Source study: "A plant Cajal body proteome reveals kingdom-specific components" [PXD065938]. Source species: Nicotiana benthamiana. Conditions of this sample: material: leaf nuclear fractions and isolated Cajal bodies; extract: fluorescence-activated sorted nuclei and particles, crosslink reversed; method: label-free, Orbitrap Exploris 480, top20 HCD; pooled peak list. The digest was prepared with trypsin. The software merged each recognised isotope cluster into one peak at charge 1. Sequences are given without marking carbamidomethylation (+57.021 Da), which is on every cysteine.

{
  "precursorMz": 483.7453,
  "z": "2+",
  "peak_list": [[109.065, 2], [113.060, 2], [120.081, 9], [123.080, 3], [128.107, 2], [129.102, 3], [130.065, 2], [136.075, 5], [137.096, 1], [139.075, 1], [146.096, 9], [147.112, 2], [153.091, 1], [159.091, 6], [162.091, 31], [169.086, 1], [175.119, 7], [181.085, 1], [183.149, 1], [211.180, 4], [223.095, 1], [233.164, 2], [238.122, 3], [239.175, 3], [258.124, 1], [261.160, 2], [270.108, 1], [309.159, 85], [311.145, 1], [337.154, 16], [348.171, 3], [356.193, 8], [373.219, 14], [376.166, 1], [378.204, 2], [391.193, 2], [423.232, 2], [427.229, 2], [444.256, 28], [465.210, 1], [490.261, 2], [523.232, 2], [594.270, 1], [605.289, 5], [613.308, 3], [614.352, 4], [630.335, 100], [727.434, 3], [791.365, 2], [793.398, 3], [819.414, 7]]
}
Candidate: [+26.0157]-FYWAPTR
Est. probability: 0.60
Competing matches: other, probability 0.40
Peak annotations:
* 175.119 = y_1
* 373.219 = y_3
* 444.256 = y_4
* 630.335 = y_5
* 793.398 = y_6
* 337.154 = b_2
* 523.232 = b_3
* 594.270 = b_4
* 356.193 = y_3-NH3
* 427.229 = y_4-NH3
* 613.308 = y_5-NH3
* 146.096 = a_1
* 309.159 = a_2
* 258.124 = int WA
* 120.081 = immonium F
* 136.075 = immonium Y
* 159.091 = immonium W